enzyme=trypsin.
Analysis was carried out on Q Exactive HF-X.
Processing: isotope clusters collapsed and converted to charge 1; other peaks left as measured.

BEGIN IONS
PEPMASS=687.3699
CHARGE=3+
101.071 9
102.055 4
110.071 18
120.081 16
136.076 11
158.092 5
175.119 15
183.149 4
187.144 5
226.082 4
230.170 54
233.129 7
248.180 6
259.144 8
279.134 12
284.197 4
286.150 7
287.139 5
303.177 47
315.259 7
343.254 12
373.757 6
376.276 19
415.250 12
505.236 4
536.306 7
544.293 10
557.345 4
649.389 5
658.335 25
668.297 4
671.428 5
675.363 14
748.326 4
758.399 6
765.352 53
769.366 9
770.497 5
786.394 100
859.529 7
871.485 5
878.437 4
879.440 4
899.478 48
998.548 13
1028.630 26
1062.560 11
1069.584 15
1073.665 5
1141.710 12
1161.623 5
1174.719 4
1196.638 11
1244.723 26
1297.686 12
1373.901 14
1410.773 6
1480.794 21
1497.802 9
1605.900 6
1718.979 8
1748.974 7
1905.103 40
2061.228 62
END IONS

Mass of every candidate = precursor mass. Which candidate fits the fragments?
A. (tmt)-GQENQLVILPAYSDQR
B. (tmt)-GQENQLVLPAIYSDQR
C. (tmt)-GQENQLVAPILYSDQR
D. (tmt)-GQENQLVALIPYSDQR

(tmt)-GQENQLVALIPYSDQR, option D.

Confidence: very high, 99%
Explained peaks: 101.07: imm. Q, 102.06: imm. E, 136.08: imm. Y, 158.09: y1-NH3, 175.12: y1, 230.17: tag ion, 284.20: int(LVA), 286.15: y2-NH3, 303.18: y2, 415.25: b2, 505.24: y4, 544.29: b3, 658.34: b4, 668.30: y5, 748.33: y6-NH3, 758.40: a5, 765.35: y6, 769.37: b5-NH3, 786.39: b5, 871.49: a6, 878.44: y7, 879.44: y7 13C, 899.48: b6, 998.55: b7, 1062.56: y9, 1069.58: b8, 1161.62: y10